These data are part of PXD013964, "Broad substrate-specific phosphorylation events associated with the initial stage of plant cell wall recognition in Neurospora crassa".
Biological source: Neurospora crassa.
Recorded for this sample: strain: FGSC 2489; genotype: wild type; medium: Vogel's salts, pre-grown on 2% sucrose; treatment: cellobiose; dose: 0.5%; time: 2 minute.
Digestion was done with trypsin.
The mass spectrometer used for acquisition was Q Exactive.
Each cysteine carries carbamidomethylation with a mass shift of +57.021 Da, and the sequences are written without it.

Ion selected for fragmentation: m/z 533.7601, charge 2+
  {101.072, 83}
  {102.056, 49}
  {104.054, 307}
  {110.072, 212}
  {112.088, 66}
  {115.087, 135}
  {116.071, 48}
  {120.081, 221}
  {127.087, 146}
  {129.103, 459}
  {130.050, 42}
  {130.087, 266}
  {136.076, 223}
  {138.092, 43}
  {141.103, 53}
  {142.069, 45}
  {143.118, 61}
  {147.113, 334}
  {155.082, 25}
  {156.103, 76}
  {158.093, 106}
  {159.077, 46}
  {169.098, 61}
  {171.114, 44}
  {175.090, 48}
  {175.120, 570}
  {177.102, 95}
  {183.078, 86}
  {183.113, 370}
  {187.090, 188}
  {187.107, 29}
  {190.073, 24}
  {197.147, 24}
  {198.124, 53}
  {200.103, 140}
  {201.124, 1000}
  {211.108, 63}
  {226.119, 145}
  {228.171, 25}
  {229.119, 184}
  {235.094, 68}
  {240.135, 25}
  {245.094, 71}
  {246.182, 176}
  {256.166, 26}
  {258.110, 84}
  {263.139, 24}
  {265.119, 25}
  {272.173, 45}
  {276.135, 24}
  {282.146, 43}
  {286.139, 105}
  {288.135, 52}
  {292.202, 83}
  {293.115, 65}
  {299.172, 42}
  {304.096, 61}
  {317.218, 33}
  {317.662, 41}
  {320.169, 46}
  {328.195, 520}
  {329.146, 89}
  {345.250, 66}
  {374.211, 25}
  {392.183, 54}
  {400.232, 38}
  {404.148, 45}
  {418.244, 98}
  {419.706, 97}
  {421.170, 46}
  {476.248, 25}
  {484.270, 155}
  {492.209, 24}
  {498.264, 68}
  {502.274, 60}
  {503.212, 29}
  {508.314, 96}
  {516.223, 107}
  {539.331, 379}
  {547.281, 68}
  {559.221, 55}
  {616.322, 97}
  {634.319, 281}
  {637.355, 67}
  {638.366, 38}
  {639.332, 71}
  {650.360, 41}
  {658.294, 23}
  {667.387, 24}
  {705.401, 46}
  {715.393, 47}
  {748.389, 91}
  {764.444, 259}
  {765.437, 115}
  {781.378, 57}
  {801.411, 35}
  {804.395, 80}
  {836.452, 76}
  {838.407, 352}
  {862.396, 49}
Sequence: DLGFSEKDR
Reliability: 0.99
Chemical formula: C45H71N13O17 | Theoretical neutral mass: 1065.5091 Da | Error: -3.2 ppm | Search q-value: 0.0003 | Source protein: Adenylyl-sulfate kinase (NCU09896, Q7S203) | Organism: Neurospora crassa
Ions assigned:
201.12	a2
175.12	y1
838.41	y7
634.32	y5
120.08	F immonium
229.12	b2
158.09	y1-NH3
286.14	b3
418.24	y3
419.71	y7^2+
547.28	y4
112.09	R-NH3 immonium
211.11	b2-H2O
781.38	y6
102.06	E immonium
421.17	int GFSE
317.66	y5^2+
400.23	y3-H2O
476.25	y8^2+